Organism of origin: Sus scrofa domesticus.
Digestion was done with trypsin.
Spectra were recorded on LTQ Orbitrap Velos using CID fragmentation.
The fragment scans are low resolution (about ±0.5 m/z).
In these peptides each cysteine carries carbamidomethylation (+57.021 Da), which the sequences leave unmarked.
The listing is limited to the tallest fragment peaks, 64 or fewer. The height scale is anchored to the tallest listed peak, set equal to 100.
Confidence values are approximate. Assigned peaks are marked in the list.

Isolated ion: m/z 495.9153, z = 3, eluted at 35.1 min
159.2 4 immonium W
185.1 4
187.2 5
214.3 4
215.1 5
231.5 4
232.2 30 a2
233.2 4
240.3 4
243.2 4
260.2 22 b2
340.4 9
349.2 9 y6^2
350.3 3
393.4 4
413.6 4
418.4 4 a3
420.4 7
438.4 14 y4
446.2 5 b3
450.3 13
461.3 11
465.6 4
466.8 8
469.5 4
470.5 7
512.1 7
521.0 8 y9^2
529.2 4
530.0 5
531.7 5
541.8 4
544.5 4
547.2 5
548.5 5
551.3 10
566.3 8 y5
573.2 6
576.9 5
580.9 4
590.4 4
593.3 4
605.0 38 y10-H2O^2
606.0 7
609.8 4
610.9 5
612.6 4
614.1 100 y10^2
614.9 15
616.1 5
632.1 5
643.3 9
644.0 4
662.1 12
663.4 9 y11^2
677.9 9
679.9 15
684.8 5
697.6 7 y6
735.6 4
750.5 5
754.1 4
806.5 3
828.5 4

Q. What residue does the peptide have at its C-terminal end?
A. Lysine (K).

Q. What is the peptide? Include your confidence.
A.
1. CVWTIEMKPGHK (99%)

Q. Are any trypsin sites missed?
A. No site was missed.

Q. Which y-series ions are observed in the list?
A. y4, y5, y6, y9, y10 and y11.